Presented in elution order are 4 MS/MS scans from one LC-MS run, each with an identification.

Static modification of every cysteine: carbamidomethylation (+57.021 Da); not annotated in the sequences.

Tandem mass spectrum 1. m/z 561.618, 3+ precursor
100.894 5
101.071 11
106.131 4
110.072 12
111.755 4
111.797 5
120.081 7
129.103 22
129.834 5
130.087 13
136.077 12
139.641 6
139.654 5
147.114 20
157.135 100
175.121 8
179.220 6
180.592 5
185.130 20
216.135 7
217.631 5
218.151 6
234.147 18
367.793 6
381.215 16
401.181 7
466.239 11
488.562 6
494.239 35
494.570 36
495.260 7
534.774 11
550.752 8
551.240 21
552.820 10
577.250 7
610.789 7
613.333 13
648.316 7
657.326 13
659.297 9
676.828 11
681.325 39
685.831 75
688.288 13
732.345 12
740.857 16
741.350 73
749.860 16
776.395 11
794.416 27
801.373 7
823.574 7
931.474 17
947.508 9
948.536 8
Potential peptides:
  AIQGGTSHHLGQ(+0.98)NFSK | very likely
  AIQGGTSHHLGQN(+0.98)FSK | long shot
These differ only in where the modification sits.
Order not fixed by the main ion series: A1-I2, G5-S7, G11-Q12
Identified fragments for the leading candidate: [(101.071, "immonium Q"), (110.072, "immonium H"), (120.081, "immonium F"), (129.103, "y1-18"), (130.087, "y1-17"), (147.114, "y1"), (157.135, "a2"), (185.130, "b2"), (216.135, "y2-18"), (234.147, "y2"), (381.215, "y3"), (466.239, "y8^2"), (495.260, "y4"), (534.774, "y9^2"), (648.316, "y12-18^2"), (657.326, "y12^2"), (676.828, "y13-18^2"), (681.325, "y6"), (685.831, "y13^2"), (740.857, "y14-18^2"), (741.350, "y14-17^2"), (749.860, "y14^2"), (776.395, "y7-18"), (794.416, "y7"), (931.474, "y8")]

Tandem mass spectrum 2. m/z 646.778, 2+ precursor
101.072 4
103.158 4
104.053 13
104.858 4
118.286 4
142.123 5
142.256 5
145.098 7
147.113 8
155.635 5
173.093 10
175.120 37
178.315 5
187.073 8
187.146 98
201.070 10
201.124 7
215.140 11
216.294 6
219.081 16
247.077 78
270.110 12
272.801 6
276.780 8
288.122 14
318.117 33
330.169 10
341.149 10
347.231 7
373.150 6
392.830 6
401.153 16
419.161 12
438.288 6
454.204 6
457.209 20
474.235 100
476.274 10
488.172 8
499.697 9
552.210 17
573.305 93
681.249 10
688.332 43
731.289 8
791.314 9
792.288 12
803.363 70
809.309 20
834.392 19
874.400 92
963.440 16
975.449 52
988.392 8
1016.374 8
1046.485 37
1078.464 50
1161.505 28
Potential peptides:
  MDATAN(+0.98)DVPSDR | near certain
Order not fixed by the main ion series: P9-D11
Identified fragments: [(104.053, "immonium M"), (145.098, "int(AT-28)"), (173.093, "int(AT)"), (175.120, "y1"), (187.073, "int(DA)"), (219.081, "a2"), (247.077, "b2"), (270.110, "int(DAT-18)"), (288.122, "int(DAT)"), (318.117, "b3"), (401.153, "b4-18"), (419.161, "b4"), (457.209, "y4-17"), (474.235, "y4"), (573.305, "y5"), (688.332, "y6"), (803.363, "y7"), (874.400, "y8"), (975.449, "y9"), (1046.485, "y10"), (1161.505, "y11")]

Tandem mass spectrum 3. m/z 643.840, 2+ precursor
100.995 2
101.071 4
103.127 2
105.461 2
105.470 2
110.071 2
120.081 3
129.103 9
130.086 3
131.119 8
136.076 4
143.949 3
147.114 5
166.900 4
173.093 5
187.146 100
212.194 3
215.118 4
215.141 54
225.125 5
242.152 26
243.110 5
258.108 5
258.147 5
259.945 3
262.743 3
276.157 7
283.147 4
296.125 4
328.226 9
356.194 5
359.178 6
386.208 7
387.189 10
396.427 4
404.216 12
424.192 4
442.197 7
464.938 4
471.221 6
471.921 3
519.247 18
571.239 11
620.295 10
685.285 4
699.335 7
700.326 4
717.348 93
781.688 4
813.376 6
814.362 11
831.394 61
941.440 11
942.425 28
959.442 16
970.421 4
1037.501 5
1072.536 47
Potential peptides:
  TIIQNPTDQQ(+0.98)K | near certain
Order not fixed by the main ion series: T1-I2
Identified fragments: [(101.071, "immonium Q"), (129.103, "y1-18"), (130.086, "y1-17"), (147.114, "y1"), (187.146, "a2"), (215.141, "b2"), (242.152, "int(IQ)"), (243.110, "int(QN)"), (258.147, "y2-18"), (276.157, "y2"), (328.226, "b3"), (356.194, "int(IQN)"), (359.178, "y6^2"), (386.208, "y3-18"), (387.189, "y3-17"), (404.216, "y3"), (442.197, "int(PTDQ)"), (471.221, "y8-18^2"), (519.247, "y4"), (571.239, "int(PTDQQ(+0.98))"), (620.295, "y5"), (699.335, "y6-18"), (700.326, "y6-17"), (717.348, "y6"), (813.376, "y7-18"), (814.362, "y7-17"), (831.394, "y7"), (941.440, "y8-18"), (942.425, "y8-17"), (959.442, "y8"), (1072.536, "y9")]

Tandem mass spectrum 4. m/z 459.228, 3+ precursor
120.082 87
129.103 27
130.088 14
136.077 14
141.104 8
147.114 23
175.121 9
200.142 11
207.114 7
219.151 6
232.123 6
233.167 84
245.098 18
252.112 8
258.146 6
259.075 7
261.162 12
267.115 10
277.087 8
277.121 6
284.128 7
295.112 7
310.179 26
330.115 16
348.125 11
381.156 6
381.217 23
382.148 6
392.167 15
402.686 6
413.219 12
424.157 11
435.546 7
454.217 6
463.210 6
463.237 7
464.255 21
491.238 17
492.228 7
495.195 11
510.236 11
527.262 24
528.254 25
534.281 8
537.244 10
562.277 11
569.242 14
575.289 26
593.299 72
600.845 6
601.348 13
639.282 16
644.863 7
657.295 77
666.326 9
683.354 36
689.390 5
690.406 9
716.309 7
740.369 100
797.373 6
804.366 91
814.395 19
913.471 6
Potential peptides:
  APM(+15.99)FVMGVNHEK | near certain
Order not fixed by the main ion series: P2-F4, G7-V8, H10-E11
Identified fragments: [(120.082, "immonium F"), (129.103, "y1-18"), (130.088, "y1-17"), (141.104, "a2"), (147.114, "y1"), (207.114, "y3^2"), (258.146, "y2-18"), (381.156, "int(NHE)"), (392.167, "int(PM(+15.99)F)"), (413.219, "y3"), (435.546, "y11^3"), (463.210, "b4"), (491.238, "int(PM(+15.99)FV)"), (510.236, "y4-17"), (527.262, "y4"), (534.281, "a5"), (562.277, "b5"), (666.326, "y6-17"), (683.354, "y6"), (797.373, "y7-17"), (814.395, "y7"), (913.471, "y8")]

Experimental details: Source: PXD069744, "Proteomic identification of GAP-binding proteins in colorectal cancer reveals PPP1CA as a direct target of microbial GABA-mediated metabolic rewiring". Species of origin: Homo sapiens. Recorded for this sample: strain: RKO; material: cell lysate; health: colorectal cancer; treatment: vehicle (DMSO). Digestion of the proteins employed trypsin. Which instrument and fragmentation? Orbitrap Fusion Lumos and HCD.